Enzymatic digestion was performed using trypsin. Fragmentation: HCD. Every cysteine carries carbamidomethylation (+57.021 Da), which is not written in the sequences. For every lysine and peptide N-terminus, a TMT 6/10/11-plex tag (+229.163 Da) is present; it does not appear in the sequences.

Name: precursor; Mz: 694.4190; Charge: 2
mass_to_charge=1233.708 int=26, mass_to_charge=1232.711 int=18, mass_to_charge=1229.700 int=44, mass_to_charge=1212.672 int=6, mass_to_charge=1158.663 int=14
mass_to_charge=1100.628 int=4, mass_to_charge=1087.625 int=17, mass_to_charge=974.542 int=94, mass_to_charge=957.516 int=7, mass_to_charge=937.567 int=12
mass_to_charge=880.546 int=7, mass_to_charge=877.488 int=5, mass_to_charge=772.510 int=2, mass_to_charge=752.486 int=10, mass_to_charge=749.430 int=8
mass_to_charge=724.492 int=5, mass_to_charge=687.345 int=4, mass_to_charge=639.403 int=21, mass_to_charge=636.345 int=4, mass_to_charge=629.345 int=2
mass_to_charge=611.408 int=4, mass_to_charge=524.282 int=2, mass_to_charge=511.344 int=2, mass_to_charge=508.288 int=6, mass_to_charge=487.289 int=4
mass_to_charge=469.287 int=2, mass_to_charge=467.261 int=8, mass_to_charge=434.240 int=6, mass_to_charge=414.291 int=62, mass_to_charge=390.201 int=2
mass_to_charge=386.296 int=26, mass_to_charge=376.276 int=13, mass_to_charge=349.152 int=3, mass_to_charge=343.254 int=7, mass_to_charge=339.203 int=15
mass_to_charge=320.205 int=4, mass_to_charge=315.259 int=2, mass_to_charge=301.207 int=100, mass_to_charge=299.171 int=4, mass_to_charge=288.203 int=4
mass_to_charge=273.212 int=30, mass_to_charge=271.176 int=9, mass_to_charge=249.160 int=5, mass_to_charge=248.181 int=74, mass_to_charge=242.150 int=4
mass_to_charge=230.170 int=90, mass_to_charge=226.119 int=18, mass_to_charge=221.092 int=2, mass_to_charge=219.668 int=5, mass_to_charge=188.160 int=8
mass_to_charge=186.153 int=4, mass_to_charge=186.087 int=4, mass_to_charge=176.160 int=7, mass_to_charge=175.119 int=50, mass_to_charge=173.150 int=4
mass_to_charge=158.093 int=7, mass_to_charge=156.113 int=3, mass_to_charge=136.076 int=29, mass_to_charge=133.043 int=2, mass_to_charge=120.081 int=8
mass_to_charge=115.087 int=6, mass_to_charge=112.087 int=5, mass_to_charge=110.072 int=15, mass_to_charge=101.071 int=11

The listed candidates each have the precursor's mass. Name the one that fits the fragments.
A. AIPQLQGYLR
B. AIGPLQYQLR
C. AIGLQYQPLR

A, sequence AIPQLQGYLR.

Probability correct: 99%
Ions assigned: 101.07: Q immonium; 112.09: R-17 immonium; 136.08: Y immonium; 158.09: y1-17; 175.12: y1; 186.09: internal QG; 221.09: internal GY; 226.12: internal PQ; 230.17: tag ion; 242.15: internal QL; 271.18: y2-17; 273.21: a1; 288.20: y2; 299.17: internal LQG; 301.21: b1; 339.20: internal IPQ; 349.15: internal QGY; 386.30: a2; 414.29: b2; 434.24: y3-17; 467.26: internal PQLQ; 508.29: y4; 511.34: b3; 524.28: internal PQLQG; 611.41: a4; 636.35: y5; 639.40: b4; 687.35: internal PQLQGY; 724.49: a5; 749.43: y6; 752.49: b5; 877.49: y7; 880.55: b6; 937.57: b7; 957.52: y8-17; 974.54: y8; 1087.63: y9; 1100.63: b8